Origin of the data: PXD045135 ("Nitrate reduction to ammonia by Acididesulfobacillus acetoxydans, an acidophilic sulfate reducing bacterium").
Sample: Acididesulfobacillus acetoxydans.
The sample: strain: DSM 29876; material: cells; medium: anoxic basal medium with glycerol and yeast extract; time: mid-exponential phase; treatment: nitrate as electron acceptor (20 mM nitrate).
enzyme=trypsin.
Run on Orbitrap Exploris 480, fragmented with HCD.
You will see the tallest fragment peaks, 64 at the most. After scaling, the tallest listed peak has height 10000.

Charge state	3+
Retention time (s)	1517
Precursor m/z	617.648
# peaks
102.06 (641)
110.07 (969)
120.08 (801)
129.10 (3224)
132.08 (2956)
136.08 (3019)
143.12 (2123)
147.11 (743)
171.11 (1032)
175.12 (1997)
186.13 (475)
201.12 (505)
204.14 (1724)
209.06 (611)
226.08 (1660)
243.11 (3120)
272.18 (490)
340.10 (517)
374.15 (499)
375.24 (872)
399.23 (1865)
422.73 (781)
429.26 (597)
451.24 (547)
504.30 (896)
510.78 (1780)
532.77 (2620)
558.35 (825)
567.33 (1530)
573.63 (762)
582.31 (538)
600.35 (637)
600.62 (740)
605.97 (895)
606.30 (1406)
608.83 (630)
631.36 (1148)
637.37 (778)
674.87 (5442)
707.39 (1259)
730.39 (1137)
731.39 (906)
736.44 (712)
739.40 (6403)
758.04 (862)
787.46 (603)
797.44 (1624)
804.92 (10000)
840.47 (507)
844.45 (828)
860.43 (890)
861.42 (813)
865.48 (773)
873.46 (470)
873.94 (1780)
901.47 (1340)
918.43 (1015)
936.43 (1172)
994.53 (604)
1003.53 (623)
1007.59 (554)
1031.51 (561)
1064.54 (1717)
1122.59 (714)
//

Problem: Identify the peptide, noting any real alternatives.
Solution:
#1 NQMESQLYALDRAGVR (firm, 99%)

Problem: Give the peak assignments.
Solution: 175.12 -> y1; 558.35 -> y5; 429.26 -> y8²⁺; 510.78 -> y9²⁺; 567.33 -> y10²⁺; 631.36 -> y11²⁺; 674.87 -> y12²⁺; 739.40 -> y13²⁺; 804.92 -> y14²⁺; 243.11 -> b2; 374.15 -> b3; 840.47 -> y8-NH3; 1003.53 -> y9-NH3; 730.39 -> y13-H2O²⁺; 860.43 -> y15-NH3²⁺; 226.08 -> b2-NH3; 102.06 -> immonium E; 136.08 -> immonium Y
Looks chimeric with: AVYGHGWFLGK/2 at m/z 617.83, with 147.11 -> y1; 171.11 -> b2; 204.14 -> y2; 707.39 -> y6; 844.45 -> y7; 901.47 -> y8; 918.43 -> b8; 1031.51 -> b9; 1064.54 -> y9